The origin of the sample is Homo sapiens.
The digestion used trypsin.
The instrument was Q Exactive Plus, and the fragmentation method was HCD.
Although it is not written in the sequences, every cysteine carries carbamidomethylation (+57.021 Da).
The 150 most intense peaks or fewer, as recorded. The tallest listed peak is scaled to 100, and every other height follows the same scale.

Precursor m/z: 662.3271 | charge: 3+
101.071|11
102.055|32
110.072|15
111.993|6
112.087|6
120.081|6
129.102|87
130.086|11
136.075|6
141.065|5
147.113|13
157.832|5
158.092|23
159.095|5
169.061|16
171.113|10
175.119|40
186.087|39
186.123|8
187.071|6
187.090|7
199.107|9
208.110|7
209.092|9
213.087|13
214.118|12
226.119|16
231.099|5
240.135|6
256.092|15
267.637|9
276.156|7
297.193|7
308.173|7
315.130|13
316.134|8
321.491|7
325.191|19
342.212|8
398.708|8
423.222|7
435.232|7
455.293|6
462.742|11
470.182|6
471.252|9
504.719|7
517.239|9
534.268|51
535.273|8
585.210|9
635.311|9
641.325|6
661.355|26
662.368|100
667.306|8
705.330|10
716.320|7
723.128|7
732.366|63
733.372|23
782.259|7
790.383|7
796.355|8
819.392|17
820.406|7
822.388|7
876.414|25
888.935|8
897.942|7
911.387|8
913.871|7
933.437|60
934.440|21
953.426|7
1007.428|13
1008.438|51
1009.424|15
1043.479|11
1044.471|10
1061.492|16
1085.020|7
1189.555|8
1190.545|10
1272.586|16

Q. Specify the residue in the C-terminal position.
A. Arginine, symbol R.

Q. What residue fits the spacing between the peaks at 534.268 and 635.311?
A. Here the gap is 101.043, a match for threonine (T) with its residue mass of 101.048.

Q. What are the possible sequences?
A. KNVLGHM[+15.9949]QQGGSPTPFDR, probability 0.99

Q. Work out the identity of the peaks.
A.
- 175.119: y1
- 534.268: y4
- 267.637: y4^2+
- 635.311: y5
- 732.366: y6
- 819.392: y7
- 876.414: y8
- 933.437: y9
- 1061.492: y10
- 1189.555: y11
- 822.388: y15^2+
- 342.212: b3
- 455.293: b4
- 325.191: b6^2+
- 398.708: b7^2+
- 462.742: b8^2+
- 158.092: y1-NH3
- 517.239: y4-NH3
- 1043.479: y10-H2O
- 1272.586: y12-CH4SO
- 790.383: y15-CH4SO^2+
- 226.119: b2-NH3
- 667.306: b13-NH3^2+
- 171.113: int(LG)
- 186.087: int(QG)
- 186.123: int(NV-CO)
- 199.107: int(PT)
- 214.118: int(NV)
- 308.173: int(LGH)
- 470.182: int(GHM[+15.9949]Q)
- 101.071: immonium Q
- 110.072: immonium H
- 112.087: immonium R-NH3
- 120.081: immonium F
- 159.095: y1-NH3 13C
- 187.090: int(QG) 13C
- 535.273: y4 13C
- 733.372: y6 13C
- 934.440: y9 13C

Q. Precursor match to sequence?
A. The calculated m/z equals 662.3268; accordingly, the error equals +0.5 ppm.

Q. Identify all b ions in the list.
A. b3, b4, b6, b7 and b8.

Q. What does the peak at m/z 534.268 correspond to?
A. m/z 534.268 = y4; the last 4 residues (PFDR), charge 1+.